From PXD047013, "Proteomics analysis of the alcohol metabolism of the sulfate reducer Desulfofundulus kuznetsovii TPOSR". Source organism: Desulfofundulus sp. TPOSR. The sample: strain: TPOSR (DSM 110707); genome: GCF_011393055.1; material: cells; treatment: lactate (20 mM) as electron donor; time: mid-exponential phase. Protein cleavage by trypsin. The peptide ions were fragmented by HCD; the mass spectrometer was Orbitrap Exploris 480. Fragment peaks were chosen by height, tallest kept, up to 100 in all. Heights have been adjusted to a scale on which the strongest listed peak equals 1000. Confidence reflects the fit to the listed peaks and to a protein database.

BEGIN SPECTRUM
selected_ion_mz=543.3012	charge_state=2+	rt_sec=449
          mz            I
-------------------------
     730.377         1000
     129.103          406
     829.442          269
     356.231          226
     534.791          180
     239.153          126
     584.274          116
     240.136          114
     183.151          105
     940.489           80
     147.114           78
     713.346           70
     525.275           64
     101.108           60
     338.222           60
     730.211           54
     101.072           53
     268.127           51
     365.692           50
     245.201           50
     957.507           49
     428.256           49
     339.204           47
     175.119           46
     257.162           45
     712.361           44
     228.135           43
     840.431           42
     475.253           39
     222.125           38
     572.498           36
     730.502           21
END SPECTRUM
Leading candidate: KQVPGTDNVK (99%)
Modified residues: none
Elemental formula: C46H80N14O16
Calculated mass: 1084.5877 Da
Error: +0.2 ppm
Explained intensity: 86%
Bond coverage: 6 of 9
Order taken from the database: P4-T6, D7-N8
Ions assigned: 101.072 (imm. Q); 101.108 (a1); 129.103 (y1-H2O); 147.114 (y1); 228.135 (QV internal); 239.153 (b2-H2O); 240.136 (b2-NH3); 257.162 (b2); 338.222 (b3-H2O); 339.204 (b3-NH3); 356.231 (b3); 365.692 (y7++); 475.253 (y4); 534.791 (precursor-NH3++); 584.274 (PGTDNV internal); 712.361 (y7-H2O); 713.346 (y7-NH3); 730.377 (y7); 829.442 (y8); 840.431 (b8); 940.489 (y9-NH3); 957.507 (y9)